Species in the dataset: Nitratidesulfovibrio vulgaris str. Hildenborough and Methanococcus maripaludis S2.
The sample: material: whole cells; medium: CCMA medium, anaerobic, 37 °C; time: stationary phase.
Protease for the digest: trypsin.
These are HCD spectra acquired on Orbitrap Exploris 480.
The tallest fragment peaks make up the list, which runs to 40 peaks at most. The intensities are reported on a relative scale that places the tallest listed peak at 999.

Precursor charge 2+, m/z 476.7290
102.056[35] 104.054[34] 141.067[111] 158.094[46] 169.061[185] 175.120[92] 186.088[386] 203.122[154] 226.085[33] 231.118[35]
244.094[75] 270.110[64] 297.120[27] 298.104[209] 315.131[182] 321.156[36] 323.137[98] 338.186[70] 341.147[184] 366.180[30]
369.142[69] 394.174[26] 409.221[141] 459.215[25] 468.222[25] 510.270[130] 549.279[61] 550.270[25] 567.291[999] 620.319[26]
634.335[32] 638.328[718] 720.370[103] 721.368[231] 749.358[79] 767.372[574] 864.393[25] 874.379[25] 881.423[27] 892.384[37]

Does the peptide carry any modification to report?
None to report.

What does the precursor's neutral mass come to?
951.443 Da. Working: subtract the proton mass 1.00728 from the m/z, then multiply by 2.

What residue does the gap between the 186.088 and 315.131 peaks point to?
Gap: 129.043 | Match: glutamate (E) | Residue mass: 129.043

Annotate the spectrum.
{"102.056": "imm. E", "158.094": "a2", "169.061": "b2-17", "175.120": "y1", "186.088": "b2", "226.085": "internal-NE-18", "244.094": "internal-NE", "297.120": "b3-18", "298.104": "b3-17", "315.131": "b3", "321.156": "y2-17", "338.186": "y2", "369.142": "b4-17", "409.221": "y3", "468.222": "parent-17^2+", "510.270": "y4", "549.279": "y5-18", "550.270": "y5-17", "567.291": "y5", "620.319": "y6-18", "638.328": "y6", "749.358": "y7-18", "767.372": "y7", "864.393": "y8-17", "881.423": "y8"}

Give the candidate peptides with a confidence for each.
ANEAGTAYR
Est. probability: 99%

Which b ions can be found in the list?
b2 and b3.